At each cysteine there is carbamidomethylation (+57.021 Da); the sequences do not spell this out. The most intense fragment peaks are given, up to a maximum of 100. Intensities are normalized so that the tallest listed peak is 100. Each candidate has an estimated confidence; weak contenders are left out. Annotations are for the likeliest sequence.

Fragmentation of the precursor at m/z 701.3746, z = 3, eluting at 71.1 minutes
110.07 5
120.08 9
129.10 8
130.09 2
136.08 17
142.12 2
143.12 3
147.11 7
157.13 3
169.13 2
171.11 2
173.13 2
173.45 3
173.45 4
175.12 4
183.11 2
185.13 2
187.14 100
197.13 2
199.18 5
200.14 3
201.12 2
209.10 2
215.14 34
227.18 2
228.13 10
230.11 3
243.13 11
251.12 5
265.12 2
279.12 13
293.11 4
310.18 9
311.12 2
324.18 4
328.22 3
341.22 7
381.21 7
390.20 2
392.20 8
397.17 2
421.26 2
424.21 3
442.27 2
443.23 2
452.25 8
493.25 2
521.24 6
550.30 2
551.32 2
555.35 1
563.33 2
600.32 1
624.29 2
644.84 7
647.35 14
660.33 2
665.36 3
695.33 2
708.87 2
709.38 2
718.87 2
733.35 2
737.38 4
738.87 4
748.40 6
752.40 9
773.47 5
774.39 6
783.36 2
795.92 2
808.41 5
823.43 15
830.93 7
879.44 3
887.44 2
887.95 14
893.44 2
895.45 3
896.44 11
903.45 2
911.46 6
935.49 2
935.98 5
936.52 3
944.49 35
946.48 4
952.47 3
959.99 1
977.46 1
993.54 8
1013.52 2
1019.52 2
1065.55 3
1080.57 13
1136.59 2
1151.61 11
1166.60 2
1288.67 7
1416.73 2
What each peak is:
110.07  imm H
129.10  y1-H2O
130.09  y1-NH3
136.08  imm Y
143.12  internal GI-CO
147.11  y1
157.13  internal IA-CO
171.11  internal GI
185.13  internal IA
187.14  a2
197.13  b2-H2O
199.18  internal IL-CO
200.14  internal LN-CO
209.10  internal HA
215.14  b2
227.18  internal IL
228.13  internal LN
310.18  y2
328.22  b3
341.22  internal ILN
381.21  y3
397.17  internal MQH
442.27  b4
452.25  y4
551.32  y5
555.35  b5
644.84  y13^2
665.36  y6
708.87  y14^2
752.40  y7
774.39  y15^2
823.43  y8
830.93  y16^2
879.44  y17-NH3^2
887.95  y17^2
935.49  y18-H2O^2
935.98  y18-NH3^2
936.52  y9
944.49  y18^2
993.54  y10
1080.57  y11
1151.61  y12
1166.60  b11
1288.67  y13
1416.73  y14
Peptide matches: {"TILNLMQHASGIASNVAAYK": "very strong, 99%"}
Modifications: none; Elemental formula: C92H152N26O28S; Calculated monoisotopic mass: 2101.0990 Da; Error: +1.4 ppm; Bond coverage: 18 of 19; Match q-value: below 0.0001; Source protein: nicotinate-nucleotide diphosphorylase (carboxylating) (nadC, A0AA86AJ10); Location: 90-109; Neutral mass: 2101.102 Da

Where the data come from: Organisms in this study: Sulfurospirillum multivorans and Sulfurospirillum cavolei NBRC 109482. Experimental condition: material: cells; extract: crude extract, short SDS gel cleanup. Peptides were generated by digestion with trypsin. Acquired on Orbitrap Fusion with HCD.